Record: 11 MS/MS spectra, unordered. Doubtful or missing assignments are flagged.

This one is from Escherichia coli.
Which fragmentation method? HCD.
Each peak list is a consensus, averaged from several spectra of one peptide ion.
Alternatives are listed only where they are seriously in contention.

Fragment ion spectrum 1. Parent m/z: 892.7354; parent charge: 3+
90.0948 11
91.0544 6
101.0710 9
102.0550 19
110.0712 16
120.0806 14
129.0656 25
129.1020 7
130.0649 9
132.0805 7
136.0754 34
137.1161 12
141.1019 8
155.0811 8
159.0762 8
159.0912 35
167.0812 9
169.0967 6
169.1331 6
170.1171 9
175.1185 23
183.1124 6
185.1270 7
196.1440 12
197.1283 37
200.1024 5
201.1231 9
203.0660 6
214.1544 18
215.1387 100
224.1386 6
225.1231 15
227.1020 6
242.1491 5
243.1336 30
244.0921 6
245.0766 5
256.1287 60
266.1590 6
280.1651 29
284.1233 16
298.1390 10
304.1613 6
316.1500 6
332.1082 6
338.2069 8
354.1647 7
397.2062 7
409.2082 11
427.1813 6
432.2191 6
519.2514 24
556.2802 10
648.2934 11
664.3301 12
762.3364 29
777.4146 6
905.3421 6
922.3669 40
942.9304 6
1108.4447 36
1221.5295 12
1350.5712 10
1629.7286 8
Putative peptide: EILSDEPGM[Carbamidomethyl]SPLEIWC[Carbamidomethyl]NESQER
Posterior probability: 0.80
Also possible: EILSDE[Carbamidomethyl]PGMSPLEIWC[Carbamidomethyl]NESQER (0.10); EILSD[Carbamidomethyl]EPGMSPLEIWC[Carbamidomethyl]NESQER (0.10)
Source protein: Phosphoribosylformylglycinamidine synthase (purL, P15254) | Residues: 529-550 | Species: Escherichia coli
Peak labels (first sequence): 101.0710 = imm Q; 102.0550 = a1; 155.0811 = int PG; 159.0912 = imm W; 175.1185 = y1; 183.1124 = int LS-H2O; 201.1231 = int LS; 203.0660 = int SD; 215.1387 = a2; 225.1231 = b2-H2O; 227.1020 = int EP; 243.1336 = b2; 244.0921 = int NE; 245.0766 = int DE; 284.1233 = int EPG; 298.1390 = int LSD-H2O; 304.1613 = y2; 316.1500 = int LSD; 332.1082 = int SDE; 338.2069 = b3-H2O; 432.2191 = y3; 519.2514 = y4; 648.2934 = y5; 762.3364 = y6; 905.3421 = y7-NH3; 922.3669 = y7; 1108.4447 = y8; 1221.5295 = y9; 1350.5712 = y10; 1629.7286 = y13-H2O

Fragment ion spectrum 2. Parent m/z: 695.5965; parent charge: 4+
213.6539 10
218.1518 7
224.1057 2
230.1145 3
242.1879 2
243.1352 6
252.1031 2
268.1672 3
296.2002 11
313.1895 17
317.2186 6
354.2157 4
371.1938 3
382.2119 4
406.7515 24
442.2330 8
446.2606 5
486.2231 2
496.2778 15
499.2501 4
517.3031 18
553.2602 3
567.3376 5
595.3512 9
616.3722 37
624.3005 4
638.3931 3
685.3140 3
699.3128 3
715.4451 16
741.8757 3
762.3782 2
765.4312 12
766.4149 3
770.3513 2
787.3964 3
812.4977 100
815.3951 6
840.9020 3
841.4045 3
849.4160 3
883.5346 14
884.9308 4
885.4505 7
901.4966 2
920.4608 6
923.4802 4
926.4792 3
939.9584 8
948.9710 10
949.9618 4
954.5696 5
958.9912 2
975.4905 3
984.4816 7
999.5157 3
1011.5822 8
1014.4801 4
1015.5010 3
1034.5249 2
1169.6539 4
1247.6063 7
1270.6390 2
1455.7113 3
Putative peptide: LEGADM[Oxidation]VFIAAGM[Oxidation]GGGTGTGAAPVVAEVAK
Posterior probability: 0.90
Also possible: none
Bond coverage: 14 of 29 | Source protein: Cell division protein FtsZ (ftsZ, P0A9A6) | Residues: 92-121 | Species: Escherichia coli
Peak labels: 218.1518 = y2; 230.1145 = int TGA; 243.1352 = b2; 268.1672 = int APV; 296.2002 = int PVV; 313.1895 = int IAAG; 317.2186 = y3; 371.1938 = b4; 406.7515 = y8^2; 446.2606 = y4; 486.2231 = b5; 496.2778 = int PVVAE; 517.3031 = y5; 595.3512 = int PVVAEV; 616.3722 = y6; 715.4451 = y7; 812.4977 = y8; 815.3951 = b8-CH4SO; 883.5346 = y9; 885.4505 = y21-H2O^2; 954.5696 = y10; 999.5157 = b10-CH4SO; 1011.5822 = y11; 1169.6539 = y13

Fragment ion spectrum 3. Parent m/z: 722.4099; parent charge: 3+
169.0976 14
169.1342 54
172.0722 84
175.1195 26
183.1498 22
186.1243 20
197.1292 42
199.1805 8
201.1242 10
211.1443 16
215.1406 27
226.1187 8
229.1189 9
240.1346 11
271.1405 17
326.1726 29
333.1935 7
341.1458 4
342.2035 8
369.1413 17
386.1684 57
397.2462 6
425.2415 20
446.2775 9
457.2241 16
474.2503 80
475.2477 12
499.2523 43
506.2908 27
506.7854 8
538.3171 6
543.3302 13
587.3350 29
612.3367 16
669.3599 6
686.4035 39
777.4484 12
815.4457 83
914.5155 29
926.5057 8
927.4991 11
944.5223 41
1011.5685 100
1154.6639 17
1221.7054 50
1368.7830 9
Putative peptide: [Carbamyl]-QVDILGKFPLPVEVIPMAR
Posterior probability: 0.99
Also possible: none
Bond coverage: 15 of 18 | Source protein: Ribose-5-phosphate isomerase A (rpiA, P0A7Z0) | Residues: 122-140 | Species: Escherichia coli
Peak labels: 169.1342 = int PV-CO; 172.0722 = b1; 175.1195 = y1; 183.1498 = int PL-CO; 186.1243 = int GK; 197.1292 = int PV; 211.1443 = int PL; 229.1189 = y4-NH3^2; 271.1405 = b2; 326.1726 = int PVE; 333.1935 = int GKF; 342.2035 = int DIL; 369.1413 = b3-NH3; 386.1684 = b3; 425.2415 = int PVEV; 446.2775 = int LGKF; 457.2241 = y4-NH3; 474.2503 = y4; 475.2477 = y4 iso1; 499.2523 = b4; 506.2908 = y9^2; 506.7854 = y9^2 iso1; 538.3171 = int PVEVI; 587.3350 = y5; 612.3367 = b5; 669.3599 = b6; 686.4035 = y6; 777.4484 = y14^2; 815.4457 = y7; 914.5155 = y8; 926.5057 = b8-H2O; 927.4991 = b8-NH3; 944.5223 = b8; 1011.5685 = y9; 1154.6639 = b10; 1221.7054 = y11; 1368.7830 = y12

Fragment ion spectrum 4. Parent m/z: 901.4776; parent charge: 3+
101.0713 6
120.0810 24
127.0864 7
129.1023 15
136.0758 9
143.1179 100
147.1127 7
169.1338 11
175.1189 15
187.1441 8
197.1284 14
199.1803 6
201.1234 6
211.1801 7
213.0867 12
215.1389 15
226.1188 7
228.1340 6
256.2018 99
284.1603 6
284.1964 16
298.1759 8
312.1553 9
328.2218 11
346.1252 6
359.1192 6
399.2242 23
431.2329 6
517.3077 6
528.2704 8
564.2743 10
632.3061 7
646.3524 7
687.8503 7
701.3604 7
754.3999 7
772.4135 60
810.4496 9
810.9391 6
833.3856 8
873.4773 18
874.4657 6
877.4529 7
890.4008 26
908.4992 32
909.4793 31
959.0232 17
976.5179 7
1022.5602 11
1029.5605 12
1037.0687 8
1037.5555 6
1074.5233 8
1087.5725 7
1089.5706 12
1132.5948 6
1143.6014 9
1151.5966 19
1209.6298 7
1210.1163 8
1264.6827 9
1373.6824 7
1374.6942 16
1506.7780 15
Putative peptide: [Carboxymethyl]-LIDETGVTPVINQIELHPLMQQR
Posterior probability: 0.99
Also possible: none
Bond coverage: 13 of 22 | Source protein: Methylglyoxal reductase DkgA (dkgA, Q46857) | Residues: 148-170 | Species: Escherichia coli
Peak labels: 101.0713 = imm Q; 175.1189 = y1; 298.1759 = int VTP; 346.1252 = int DET; 431.2329 = y3; 772.4135 = y6; 810.4496 = y13^2; 810.9391 = y13^2 iso1; 908.4992 = y15^2; 909.4793 = y7; 959.0232 = y16^2; 1022.5602 = y8; 1037.0687 = y18^2; 1037.5555 = y18^2 iso1; 1143.6014 = y20-NH3^2; 1151.5966 = y9; 1209.6298 = y21^2; 1210.1163 = y21^2 iso1; 1264.6827 = y10; 1506.7780 = y12

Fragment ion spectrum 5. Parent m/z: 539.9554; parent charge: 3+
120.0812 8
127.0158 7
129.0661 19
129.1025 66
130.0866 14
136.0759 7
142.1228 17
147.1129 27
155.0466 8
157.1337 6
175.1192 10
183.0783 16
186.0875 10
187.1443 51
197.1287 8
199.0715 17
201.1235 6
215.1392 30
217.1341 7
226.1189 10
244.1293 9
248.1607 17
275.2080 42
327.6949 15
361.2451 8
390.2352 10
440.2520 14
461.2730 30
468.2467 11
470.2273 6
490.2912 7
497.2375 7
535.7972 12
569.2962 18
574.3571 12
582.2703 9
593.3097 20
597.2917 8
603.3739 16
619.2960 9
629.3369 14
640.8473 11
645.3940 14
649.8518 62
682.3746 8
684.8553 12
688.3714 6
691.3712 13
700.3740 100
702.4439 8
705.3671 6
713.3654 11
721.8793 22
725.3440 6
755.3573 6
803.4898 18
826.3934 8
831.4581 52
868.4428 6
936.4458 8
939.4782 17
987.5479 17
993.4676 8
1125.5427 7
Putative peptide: [Carboxymethyl]-ITLNMGVGEAIADKK
Posterior probability: 0.99
Also possible: none
Bond coverage: 8 of 14 | Source protein: Large ribosomal subunit protein uL5 (rplE, P62399) | Residues: 34-48 | Species: Escherichia coli
Peak labels: 129.1025 = y1-H2O; 130.0866 = y1-NH3; 147.1129 = y1; 275.2080 = y2; 390.2352 = y3; 461.2730 = y4; 574.3571 = y5; 645.3940 = y6; 831.4581 = y8; 987.5479 = y10

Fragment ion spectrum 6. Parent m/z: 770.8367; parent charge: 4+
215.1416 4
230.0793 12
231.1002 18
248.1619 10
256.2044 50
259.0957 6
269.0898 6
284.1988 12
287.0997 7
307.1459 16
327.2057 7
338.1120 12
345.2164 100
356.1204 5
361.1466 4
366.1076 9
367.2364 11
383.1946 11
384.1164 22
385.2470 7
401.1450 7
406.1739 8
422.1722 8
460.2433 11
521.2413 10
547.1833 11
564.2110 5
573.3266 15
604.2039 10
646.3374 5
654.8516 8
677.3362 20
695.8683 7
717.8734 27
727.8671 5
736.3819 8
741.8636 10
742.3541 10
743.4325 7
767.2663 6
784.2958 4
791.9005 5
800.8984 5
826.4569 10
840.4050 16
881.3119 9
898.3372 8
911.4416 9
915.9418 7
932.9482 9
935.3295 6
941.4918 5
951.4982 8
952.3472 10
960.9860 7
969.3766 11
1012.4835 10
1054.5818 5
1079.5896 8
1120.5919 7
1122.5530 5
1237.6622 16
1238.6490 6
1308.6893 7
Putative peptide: GGDGNYGYNAAT[GG]EEYGNMIDMGILDPTK
Posterior probability: 0.90
Also possible: none
Bond coverage: 12 of 27 | Source protein: Chaperonin GroEL (groEL, P0A6F5) | Residues: 471-498 | Species: Escherichia coli
Peak labels: 230.0793 = b3; 231.1002 = int EE-CO; 248.1619 = y2; 259.0957 = int EE; 269.0898 = b4-H2O; 284.1988 = int GIL; 287.0997 = b4; 327.2057 = y3-H2O; 345.2164 = y3; 384.1164 = b5-NH3; 401.1450 = b5; 406.1739 = int GYNA; 460.2433 = y4; 547.1833 = b6-NH3; 564.2110 = b6; 573.3266 = y5; 604.2039 = b7-NH3; 743.4325 = y7; 767.2663 = b8-NH3; 784.2958 = b8; 881.3119 = b9-NH3; 898.3372 = b9; 952.3472 = b10-NH3; 969.3766 = b10

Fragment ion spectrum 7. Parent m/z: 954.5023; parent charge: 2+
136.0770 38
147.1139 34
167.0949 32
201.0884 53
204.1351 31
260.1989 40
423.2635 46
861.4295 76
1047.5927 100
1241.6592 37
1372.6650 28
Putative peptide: AEANPALH[Carbamidomethyl]PGQSAAIYLK
Posterior probability: 0.90
Also possible: none
Bond coverage: 6 of 17 | Source protein: Phenylalanine--tRNA ligase beta subunit (pheT, P07395) | Residues: 638-655 | Species: Escherichia coli
Peak labels: 136.0770 = imm Y; 147.1139 = y1; 201.0884 = b2; 260.1989 = y2; 423.2635 = y3; 861.4295 = b8; 1047.5927 = y10; 1372.6650 = b14

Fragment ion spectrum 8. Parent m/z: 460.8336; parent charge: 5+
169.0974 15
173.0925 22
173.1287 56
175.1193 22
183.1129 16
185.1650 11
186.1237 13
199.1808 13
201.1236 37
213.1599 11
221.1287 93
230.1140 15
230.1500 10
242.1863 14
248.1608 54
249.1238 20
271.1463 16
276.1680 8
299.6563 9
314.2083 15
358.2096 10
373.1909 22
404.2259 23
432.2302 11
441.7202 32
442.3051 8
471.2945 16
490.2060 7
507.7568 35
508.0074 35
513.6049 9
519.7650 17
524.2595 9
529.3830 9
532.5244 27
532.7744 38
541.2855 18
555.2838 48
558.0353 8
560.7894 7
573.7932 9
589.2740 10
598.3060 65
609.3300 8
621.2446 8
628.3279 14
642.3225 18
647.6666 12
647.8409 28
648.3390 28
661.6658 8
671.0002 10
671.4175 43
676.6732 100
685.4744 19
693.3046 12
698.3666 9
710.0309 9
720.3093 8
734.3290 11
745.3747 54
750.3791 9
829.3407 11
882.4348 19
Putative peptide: ATVSMRDMLK[Carboxymethyl]AGVHFGHQTR
Posterior probability: 0.99
Also possible: none
Bond coverage: 11 of 19 | Source protein: Small ribosomal subunit protein uS2 (rpsB, P0A7V0) | Residues: 2-21 | Species: Escherichia coli
Peak labels: 173.0925 = b2; 175.1193 = y1; 271.1463 = y4^2; 276.1680 = y2; 299.6563 = y5^2; 373.1909 = y6^2; 404.2259 = y3; 441.7202 = y7^2; 490.2060 = int SMRD; 519.7650 = y9^2; 524.2595 = y4-NH3; 541.2855 = y4; 555.2838 = y10^2; 598.3060 = y5; 628.3279 = b6-H2O; 648.3390 = y11^2; 710.0309 = y18^3; 745.3747 = y6; 882.4348 = y7

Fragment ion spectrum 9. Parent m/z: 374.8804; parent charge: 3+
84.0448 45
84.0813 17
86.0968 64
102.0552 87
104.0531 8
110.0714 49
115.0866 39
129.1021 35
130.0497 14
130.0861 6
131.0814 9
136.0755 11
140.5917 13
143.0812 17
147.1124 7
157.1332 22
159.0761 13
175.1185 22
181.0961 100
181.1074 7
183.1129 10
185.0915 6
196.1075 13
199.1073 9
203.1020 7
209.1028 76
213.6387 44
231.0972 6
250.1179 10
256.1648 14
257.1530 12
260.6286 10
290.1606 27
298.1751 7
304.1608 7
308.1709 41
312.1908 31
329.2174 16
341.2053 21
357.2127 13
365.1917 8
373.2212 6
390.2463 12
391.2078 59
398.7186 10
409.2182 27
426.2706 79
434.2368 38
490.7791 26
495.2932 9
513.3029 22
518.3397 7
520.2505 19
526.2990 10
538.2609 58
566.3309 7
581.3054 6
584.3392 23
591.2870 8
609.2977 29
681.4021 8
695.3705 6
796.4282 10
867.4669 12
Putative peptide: AAIADYKSKR
Posterior probability: 0.99
Also possible: none
Bond coverage: 8 of 9 | Source protein: Iron-sulfur cluster assembly scaffold protein IscU (iscU, P0ACD4) | Residues: 116-125 | Species: Escherichia coli
Peak labels: 84.0813 = imm K-NH3; 86.0968 = imm L/I; 115.0866 = a2; 136.0755 = imm Y; 143.0812 = b2; 175.1185 = y1; 256.1648 = b3; 341.2053 = y5^2; 373.2212 = y3-NH3; 390.2463 = y3; 398.7186 = y6^2; 434.2368 = y7^2; 490.7791 = y8^2; 518.3397 = y4; 526.2990 = y9^2; 681.4021 = y5; 796.4282 = y6; 867.4669 = y7

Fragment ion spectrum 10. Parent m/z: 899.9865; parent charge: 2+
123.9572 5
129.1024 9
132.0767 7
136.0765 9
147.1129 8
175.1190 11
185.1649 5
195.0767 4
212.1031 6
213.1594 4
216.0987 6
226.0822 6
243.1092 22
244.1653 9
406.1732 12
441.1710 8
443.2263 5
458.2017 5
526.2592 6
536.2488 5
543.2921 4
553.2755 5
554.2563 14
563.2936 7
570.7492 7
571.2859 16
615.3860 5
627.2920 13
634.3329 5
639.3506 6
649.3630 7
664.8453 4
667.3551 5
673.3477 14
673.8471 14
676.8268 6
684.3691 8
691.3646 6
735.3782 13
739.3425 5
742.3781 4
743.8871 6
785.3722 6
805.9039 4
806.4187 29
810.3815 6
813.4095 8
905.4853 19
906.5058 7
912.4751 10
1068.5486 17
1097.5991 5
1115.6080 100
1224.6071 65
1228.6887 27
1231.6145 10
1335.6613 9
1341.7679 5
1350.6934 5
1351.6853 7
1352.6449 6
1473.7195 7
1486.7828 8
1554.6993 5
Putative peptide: GASQNIIPSST[Acetyl]GAAKAVGK
Posterior probability: 0.90
Also possible: none
Bond coverage: 5 of 18 | Source protein: Glyceraldehyde-3-phosphate dehydrogenase A (gapA, P0A9B2) | Residues: 199-217 | Species: Escherichia coli
Peak labels: 129.1024 = y1-H2O; 147.1129 = y1; 216.0987 = b3; 441.1710 = b5-NH3; 443.2263 = int SQNI; 458.2017 = b5; 543.2921 = a6; 553.2755 = b6-H2O; 554.2563 = b6-NH3; 571.2859 = b6; 684.3691 = b7; 1097.5991 = y12-H2O; 1115.6080 = y12; 1228.6887 = y13; 1341.7679 = y14

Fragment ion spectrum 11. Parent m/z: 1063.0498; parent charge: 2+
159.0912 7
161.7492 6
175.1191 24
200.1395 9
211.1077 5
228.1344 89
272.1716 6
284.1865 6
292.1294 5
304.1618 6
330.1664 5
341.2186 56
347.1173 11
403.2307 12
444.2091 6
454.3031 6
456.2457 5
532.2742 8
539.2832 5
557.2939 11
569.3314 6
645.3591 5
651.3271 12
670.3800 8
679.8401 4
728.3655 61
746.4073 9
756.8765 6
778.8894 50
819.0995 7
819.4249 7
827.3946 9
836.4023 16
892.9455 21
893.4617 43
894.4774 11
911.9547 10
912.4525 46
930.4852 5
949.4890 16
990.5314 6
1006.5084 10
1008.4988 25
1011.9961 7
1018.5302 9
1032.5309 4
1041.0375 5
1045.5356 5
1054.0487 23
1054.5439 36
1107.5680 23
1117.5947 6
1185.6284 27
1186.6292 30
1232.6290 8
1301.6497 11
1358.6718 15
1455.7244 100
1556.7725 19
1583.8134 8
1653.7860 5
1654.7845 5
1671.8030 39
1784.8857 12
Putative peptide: INIIDTPGH[Carbamidomethyl]VDFTIEVER
Posterior probability: 0.99
Also possible: none
Bond coverage: 17 of 17 | Source protein: Elongation factor G (fusA, P0A6M8) | Residues: 84-101 | Species: Escherichia coli
Peak labels: 175.1191 = y1; 200.1395 = a2; 211.1077 = b2-NH3; 228.1344 = b2; 304.1618 = y2; 330.1664 = int IDT; 341.2186 = b3; 403.2307 = y3; 454.3031 = b4; 456.2457 = int NIID; 532.2742 = y4; 569.3314 = b5; 645.3591 = y5; 651.3271 = y10^2; 670.3800 = b6; 679.8401 = y11^2; 728.3655 = y12^2; 746.4073 = y6; 778.8894 = y13^2; 827.3946 = y14-H2O^2; 836.4023 = y14^2; 892.9455 = y15^2; 893.4617 = y15^2 iso1; 949.4890 = y16^2; 990.5314 = a9; 1006.5084 = y17^2; 1008.4988 = y8; 1018.5302 = b9; 1054.0487 = precursor-H2O^2; 1054.5439 = precursor-NH3^2; 1107.5680 = y9; 1117.5947 = b10; 1232.6290 = b11; 1301.6497 = y10; 1358.6718 = y11; 1455.7244 = y12; 1556.7725 = y13; 1653.7860 = y14-H2O; 1654.7845 = y14-NH3; 1671.8030 = y14; 1784.8857 = y15